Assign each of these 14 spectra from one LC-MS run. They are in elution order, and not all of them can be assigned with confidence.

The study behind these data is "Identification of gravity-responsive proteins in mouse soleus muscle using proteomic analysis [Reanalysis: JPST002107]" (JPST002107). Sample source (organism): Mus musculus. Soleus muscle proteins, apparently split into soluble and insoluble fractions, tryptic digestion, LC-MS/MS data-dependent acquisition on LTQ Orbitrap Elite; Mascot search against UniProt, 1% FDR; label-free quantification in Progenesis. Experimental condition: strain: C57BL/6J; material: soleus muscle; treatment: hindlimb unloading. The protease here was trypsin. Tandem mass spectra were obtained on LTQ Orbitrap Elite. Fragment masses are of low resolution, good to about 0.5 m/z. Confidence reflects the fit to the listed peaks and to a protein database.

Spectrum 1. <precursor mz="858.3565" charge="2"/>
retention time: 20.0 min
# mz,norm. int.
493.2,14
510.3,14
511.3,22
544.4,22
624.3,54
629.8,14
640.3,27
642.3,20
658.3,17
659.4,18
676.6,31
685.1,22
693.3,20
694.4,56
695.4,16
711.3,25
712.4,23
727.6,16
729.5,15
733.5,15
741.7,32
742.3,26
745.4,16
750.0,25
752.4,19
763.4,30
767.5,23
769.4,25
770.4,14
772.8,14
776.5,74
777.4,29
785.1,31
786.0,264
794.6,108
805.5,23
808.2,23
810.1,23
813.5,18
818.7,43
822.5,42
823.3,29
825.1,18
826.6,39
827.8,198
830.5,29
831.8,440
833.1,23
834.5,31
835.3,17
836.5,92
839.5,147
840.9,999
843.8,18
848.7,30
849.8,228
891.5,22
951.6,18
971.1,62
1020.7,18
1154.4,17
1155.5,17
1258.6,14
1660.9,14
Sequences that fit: no peptide assigned

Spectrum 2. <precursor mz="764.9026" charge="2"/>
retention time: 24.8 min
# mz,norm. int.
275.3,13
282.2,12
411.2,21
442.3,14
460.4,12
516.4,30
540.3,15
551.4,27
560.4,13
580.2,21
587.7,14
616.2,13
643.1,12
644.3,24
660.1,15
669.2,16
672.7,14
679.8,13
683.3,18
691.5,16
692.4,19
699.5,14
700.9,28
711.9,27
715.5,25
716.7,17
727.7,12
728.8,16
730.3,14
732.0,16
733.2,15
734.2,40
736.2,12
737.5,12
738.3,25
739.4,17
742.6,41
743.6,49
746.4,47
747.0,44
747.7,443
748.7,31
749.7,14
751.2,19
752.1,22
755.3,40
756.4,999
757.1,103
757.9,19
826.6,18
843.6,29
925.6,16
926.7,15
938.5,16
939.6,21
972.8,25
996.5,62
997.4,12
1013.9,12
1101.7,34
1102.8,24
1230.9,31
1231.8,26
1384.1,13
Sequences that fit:
  QLE[Carbamidomethyl]EEQQALQKK: 55%
  [Carbamidomethyl]-QLEEEQQALQKK: 15%
What each peak is, assuming the first: precursor-H2O++ = 756.4; b(8)-NH3 = 996.5; y(9) = 1101.7; y(4) = 516.4; y(7) = 843.6; y(11)++ = 700.9; y(9)++ = 551.4; y(6) = 715.5; y(9) M+1 = 1102.8; b(3)-NH3 = 411.2; y(2) = 275.3; b(8)-NH3 M+1 = 997.4

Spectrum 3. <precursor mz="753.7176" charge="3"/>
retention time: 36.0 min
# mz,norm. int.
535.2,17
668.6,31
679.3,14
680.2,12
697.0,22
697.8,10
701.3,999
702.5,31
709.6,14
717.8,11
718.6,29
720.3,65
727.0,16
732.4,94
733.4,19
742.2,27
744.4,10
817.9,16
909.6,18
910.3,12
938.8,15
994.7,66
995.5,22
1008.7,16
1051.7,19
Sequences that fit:
  TGP[Oxidation]P[Oxidation]GPSGIAGPP[Oxidation]GPP[Oxidation]GAAGKEGIR: 30%
What each peak is: b(16)++ or y(23)+++ = 701.3; y(16)++ = 732.4; y(22)++ = 994.7; y(24)+++ = 720.3; y(14)++ = 668.6; y(15)++ = 697.0

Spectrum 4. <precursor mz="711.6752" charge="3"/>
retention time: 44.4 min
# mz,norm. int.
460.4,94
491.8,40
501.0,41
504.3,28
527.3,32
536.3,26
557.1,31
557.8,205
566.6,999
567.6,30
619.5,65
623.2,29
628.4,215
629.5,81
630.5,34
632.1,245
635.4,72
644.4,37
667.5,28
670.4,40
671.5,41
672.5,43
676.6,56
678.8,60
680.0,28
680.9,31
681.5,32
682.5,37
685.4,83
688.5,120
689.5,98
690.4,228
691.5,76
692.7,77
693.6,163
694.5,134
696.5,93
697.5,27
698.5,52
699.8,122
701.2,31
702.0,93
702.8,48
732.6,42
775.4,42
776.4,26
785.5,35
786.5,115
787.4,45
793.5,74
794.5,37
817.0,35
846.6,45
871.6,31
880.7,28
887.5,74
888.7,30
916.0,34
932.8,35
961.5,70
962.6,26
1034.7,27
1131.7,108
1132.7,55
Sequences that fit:
  [Carbamidomethyl]-VQAQHDYTATDTDELQLK: 45%
  VQAQH[Carbamidomethyl]DYTATDTDELQLK: 10%
  VQAQHD[Carbamidomethyl]YTATDTDELQLK: 10%
What each peak is, assuming the first: y(12)-H2O++ = 690.4; y(12)++ = 699.8; y(8) = 961.5; y(7) = 846.6; y(8) M+1 = 962.6

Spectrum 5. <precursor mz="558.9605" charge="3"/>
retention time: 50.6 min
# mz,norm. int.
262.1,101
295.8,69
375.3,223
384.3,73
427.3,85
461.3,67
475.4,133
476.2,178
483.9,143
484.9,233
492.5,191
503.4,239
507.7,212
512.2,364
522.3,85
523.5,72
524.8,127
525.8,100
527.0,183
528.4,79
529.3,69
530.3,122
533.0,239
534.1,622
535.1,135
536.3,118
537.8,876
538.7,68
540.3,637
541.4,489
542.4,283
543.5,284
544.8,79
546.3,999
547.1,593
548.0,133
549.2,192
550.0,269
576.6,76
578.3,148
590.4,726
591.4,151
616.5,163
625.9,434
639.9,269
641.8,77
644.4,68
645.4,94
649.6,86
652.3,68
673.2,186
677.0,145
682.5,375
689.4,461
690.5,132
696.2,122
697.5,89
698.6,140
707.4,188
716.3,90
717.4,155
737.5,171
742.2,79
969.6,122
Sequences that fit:
  QLDEK[Carbamidomethyl]DSLVSQLSR: 20%
  QLDEKD[Carbamidomethyl]SLVSQLSR: 15%
  QLD[Carbamidomethyl]EKDSLVSQLSR: 15%
  QLDE[Carbamidomethyl]KDSLVSQLSR: 15%
What each peak is, assuming the first: y(5) = 590.4; y(6) = 689.4; b(9)++ = 543.5; y(4) = 503.4; b(8)-H2O++ = 484.9; y(3) = 375.3; b(12)++ = 707.4; y(12)++ = 717.4; y(5) M+1 = 591.4; b(12)-H2O++ = 698.6; y(6) M+1 = 690.5; y(2) = 262.1; b(13)-H2O++ = 742.2; b(11)-H2O++ = 641.8; y(5)++ = 295.8

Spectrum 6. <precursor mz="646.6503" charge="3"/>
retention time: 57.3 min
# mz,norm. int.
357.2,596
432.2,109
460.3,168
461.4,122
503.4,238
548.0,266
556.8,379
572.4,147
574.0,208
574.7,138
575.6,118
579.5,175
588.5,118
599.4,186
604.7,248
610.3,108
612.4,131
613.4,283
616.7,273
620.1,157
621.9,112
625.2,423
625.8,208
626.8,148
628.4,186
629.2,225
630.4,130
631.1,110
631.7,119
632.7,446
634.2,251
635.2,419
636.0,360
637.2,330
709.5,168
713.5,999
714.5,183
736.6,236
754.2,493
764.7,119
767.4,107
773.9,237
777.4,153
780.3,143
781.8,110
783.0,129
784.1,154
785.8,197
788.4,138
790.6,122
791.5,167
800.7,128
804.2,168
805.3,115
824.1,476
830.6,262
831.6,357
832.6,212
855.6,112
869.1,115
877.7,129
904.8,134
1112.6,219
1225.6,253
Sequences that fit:
  [Carbamidomethyl]-AYTGREFDDLPLAEQR: 40%
What each peak is: y(6) = 713.5; y(6)++ = 357.2; b(13)++ = 754.2; y(14)++ = 824.1; b(9)++ = 556.8; b(10)++ = 613.4; b(9)-H2O++ = 548.0; b(10) = 1225.6; y(4) = 503.4; b(9) = 1112.6; y(5)-NH3 = 599.4; y(6) M+1 = 714.5; b(12)-H2O++ = 709.5; y(3) or b(4)-H2O = 432.2

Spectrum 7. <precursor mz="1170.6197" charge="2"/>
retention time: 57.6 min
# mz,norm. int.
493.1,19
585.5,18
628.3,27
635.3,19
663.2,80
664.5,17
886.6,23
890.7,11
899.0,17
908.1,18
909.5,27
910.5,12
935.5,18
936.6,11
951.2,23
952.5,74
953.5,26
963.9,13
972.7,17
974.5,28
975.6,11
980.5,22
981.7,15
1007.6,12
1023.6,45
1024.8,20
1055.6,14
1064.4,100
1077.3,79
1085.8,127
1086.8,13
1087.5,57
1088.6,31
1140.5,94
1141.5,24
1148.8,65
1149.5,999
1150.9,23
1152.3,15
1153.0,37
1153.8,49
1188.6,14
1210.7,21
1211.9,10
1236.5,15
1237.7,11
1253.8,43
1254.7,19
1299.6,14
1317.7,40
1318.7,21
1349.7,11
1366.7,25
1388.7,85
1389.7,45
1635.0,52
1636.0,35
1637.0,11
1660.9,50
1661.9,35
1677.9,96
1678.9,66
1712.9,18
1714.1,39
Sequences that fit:
  VAPEEHPTLLTEAPLNPK[Carbamyl]ANR: 80%
What each peak is: y(19)++ = 1085.8; y(15) = 1677.9; b(13) = 1388.7; b(6) = 663.2; y(8) = 952.5; y(15) M+1 = 1678.9; b(10) = 1087.5; y(15)-NH3 = 1660.9; b(13) M+1 = 1389.7; y(9) = 1023.6; y(11) = 1253.8; b(12) = 1317.7; y(15)-NH3 M+1 = 1661.9; b(10) M+1 = 1088.6; b(9) = 974.5; y(5) = 628.3; y(8) M+1 = 953.5; y(12) = 1366.7; b(12) M+1 = 1318.7; y(9) M+1 = 1024.8; y(11) M+1 = 1254.7; b(9) M+1 = 975.6

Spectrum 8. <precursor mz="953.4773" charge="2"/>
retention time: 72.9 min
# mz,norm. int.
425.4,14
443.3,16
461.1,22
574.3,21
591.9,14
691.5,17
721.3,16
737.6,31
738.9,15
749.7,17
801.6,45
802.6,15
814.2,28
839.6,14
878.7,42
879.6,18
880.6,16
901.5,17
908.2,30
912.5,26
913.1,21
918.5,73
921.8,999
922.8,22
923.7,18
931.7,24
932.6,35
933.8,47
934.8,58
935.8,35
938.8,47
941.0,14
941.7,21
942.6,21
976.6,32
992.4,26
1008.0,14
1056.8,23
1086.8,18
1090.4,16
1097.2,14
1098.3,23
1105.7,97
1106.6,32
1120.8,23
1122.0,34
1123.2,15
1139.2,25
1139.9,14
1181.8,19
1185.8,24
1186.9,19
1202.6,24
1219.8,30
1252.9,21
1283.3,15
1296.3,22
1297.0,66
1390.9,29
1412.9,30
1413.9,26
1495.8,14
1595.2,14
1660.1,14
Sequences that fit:
  C[Pyro-carbamidomethyl]STELFVREPPIM[Oxidation]VTK: 30%
What each peak is: b(9) = 1105.7; y(7) = 801.6; b(8) = 976.6; b(9) M+1 = 1106.6; b(12) = 1412.9; b(12) M+1 = 1413.9; b(10) = 1202.6; y(10) = 1185.8; b(4) = 461.1; b(5) = 574.3; y(10) M+1 = 1186.9; y(7) M+1 = 802.6

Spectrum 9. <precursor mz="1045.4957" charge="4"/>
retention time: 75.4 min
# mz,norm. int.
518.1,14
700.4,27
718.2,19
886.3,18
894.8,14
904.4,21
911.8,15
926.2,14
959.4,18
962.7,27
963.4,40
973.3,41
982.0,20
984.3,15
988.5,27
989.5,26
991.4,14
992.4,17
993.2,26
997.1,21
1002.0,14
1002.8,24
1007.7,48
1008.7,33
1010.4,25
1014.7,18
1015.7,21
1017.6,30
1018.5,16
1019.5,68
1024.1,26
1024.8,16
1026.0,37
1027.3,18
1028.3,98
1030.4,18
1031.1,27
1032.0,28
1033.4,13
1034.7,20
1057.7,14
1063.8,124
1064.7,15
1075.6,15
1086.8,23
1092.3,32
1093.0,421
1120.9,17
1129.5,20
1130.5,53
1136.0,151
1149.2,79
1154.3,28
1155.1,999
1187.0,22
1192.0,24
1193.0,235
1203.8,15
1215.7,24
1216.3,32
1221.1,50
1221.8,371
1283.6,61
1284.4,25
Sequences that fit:
  DSEWSLGESPAGGEEQDKQN[Deamidated]ANSQLSTLFVEKPQTGSVK: 45%
  DSEWSLGESPAGGEEQDKQ[Deamidated]NANSQLSTLFVEKPQTGSVK: 10%
  DSEWSLGESPAGGEEQ[Deamidated]DKQNANSQLSTLFVEKPQTGSVK: 10%
  DSEWSLGESPAGGEEQDKQNAN[Deamidated]SQLSTLFVEKPQTGSVK: 10%
What each peak is, assuming the first: y(31)+++ = 1093.0; y(32)+++ = 1136.0; y(30)+++ = 1063.8; y(19)++ = 1017.6; b(8) = 904.4

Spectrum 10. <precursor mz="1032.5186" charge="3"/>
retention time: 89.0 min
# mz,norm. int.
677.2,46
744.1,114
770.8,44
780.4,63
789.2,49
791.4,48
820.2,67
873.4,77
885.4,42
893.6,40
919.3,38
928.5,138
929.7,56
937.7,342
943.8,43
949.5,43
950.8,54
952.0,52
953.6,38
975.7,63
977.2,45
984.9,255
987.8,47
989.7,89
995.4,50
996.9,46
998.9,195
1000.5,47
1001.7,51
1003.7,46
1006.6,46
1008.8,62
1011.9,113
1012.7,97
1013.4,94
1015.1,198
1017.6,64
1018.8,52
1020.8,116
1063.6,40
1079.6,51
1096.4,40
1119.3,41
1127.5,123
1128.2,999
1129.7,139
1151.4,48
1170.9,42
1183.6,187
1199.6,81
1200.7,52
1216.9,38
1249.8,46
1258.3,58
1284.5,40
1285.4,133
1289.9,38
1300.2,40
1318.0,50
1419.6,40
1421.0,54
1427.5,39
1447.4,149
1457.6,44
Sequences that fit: unidentified

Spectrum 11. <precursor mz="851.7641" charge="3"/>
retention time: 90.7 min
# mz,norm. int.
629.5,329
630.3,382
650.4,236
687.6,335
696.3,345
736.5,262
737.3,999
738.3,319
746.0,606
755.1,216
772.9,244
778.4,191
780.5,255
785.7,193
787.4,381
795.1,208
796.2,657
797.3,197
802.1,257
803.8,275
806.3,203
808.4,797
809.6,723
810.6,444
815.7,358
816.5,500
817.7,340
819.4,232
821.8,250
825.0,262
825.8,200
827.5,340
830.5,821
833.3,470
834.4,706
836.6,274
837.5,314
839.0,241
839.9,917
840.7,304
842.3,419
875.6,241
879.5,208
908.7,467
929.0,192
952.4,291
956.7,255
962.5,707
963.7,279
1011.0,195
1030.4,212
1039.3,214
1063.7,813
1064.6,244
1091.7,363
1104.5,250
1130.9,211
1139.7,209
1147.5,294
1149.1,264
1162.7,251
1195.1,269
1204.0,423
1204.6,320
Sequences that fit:
  EKSEFK[Carbamidomethyl]LELDDVTSNMEQIIK: 20%
  EK[Carbamidomethyl]SEFKLELDDVTSNMEQIIK: 10%
  EKSE[Carbamidomethyl]FKLELDDVTSNMEQIIK: 10%
  [Carbamidomethyl]-EKSEFKLELDDVTSNMEQIIK: 10%
What each peak is, assuming the first: b(14)++ = 839.9; y(9) = 1063.7; y(8) = 962.5; b(12)++ = 746.0; y(5) = 630.3; b(11)++ = 696.3; b(19)++ = 1147.5; y(8) M+1 = 963.7; y(19)++ = 1149.1; y(10) = 1162.7; y(9) M+1 = 1064.6; y(7) = 875.6; b(6) = 806.3

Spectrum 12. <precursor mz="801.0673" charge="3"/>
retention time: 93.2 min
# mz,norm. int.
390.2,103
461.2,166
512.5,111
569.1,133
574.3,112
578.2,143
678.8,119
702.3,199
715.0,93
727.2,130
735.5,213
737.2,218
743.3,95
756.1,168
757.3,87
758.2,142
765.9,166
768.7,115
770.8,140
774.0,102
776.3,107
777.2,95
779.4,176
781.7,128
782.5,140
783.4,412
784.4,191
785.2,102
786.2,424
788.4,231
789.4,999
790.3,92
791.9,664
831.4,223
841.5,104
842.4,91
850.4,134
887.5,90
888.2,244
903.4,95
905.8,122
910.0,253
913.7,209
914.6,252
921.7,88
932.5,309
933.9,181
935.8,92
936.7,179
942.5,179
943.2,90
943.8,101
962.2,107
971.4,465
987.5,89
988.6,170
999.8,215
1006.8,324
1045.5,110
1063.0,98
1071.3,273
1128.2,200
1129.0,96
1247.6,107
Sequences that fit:
  [Carbamidomethyl]-ENKNLQQEISDLTEQIAEGGK: 30%
  ENK[Carbamidomethyl]NLQQEISDLTEQIAEGGK: 20%
  ENKNLQQE[Carbamidomethyl]ISDLTEQIAEGGK: 10%
  E[Carbamidomethyl]NKNLQQEISDLTEQIAEGGK: 10%
What each peak is, assuming the first: b(16)++ = 971.4; b(13)++ = 786.2; b(17)++ = 1006.8; y(9) = 932.5; b(18)++ = 1071.3; b(15)++ = 914.6; y(8) = 831.4; b(12)++ = 735.5; b(20)++ = 1128.2; y(7) = 702.3; y(5) = 461.2; b(14)++ = 850.4; b(11)++ = 678.8; y(6) = 574.3; y(10) = 1045.5; y(12) = 1247.6; y(4) = 390.2

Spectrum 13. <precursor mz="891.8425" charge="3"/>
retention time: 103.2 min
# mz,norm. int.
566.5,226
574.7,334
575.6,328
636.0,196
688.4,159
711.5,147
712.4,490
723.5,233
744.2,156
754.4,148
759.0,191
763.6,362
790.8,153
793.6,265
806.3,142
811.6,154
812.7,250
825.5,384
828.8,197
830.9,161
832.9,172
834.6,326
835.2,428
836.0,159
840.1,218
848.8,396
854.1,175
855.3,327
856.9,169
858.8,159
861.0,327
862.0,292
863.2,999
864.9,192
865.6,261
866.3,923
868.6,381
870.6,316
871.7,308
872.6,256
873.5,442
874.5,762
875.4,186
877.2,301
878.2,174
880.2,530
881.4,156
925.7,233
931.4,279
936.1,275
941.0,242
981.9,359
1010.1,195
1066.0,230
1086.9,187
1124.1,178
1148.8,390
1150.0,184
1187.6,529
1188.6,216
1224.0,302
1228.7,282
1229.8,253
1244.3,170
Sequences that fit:
  [Carbamidomethyl]-AVPPEEIPPAVAPSIPLLLPLPEEK: 25%
  AVPPE[Carbamidomethyl]EIPPAVAPSIPLLLPLPEEK: 5%
  AVPPEE[Carbamidomethyl]IPPAVAPSIPLLLPLPEEK: 5%
What each peak is, assuming the first: y(6) = 712.4; y(10) = 1148.8; y(7) = 825.5; b(17)++ = 868.6; b(15)++ = 763.6; b(19)++ = 981.9; y(23)++ = 1224.0; b(12) = 1228.7; b(7) = 793.6; b(12) M+1 = 1229.8; y(18)++ = 941.0; y(13)++ = 723.5; y(14)++ = 759.0; b(21)++ = 1086.9; y(10) M+1 = 1150.0

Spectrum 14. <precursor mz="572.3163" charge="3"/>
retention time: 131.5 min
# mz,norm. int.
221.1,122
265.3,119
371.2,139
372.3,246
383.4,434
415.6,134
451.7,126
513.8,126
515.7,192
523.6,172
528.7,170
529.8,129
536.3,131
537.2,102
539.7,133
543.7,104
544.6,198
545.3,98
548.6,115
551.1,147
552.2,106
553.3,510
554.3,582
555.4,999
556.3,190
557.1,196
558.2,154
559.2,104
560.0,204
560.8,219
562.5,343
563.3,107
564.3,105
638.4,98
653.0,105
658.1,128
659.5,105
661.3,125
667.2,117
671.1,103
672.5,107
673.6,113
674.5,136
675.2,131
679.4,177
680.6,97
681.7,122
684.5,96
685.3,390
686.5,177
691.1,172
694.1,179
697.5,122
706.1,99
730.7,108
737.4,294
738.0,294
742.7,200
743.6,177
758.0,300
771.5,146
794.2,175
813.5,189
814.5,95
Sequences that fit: not identified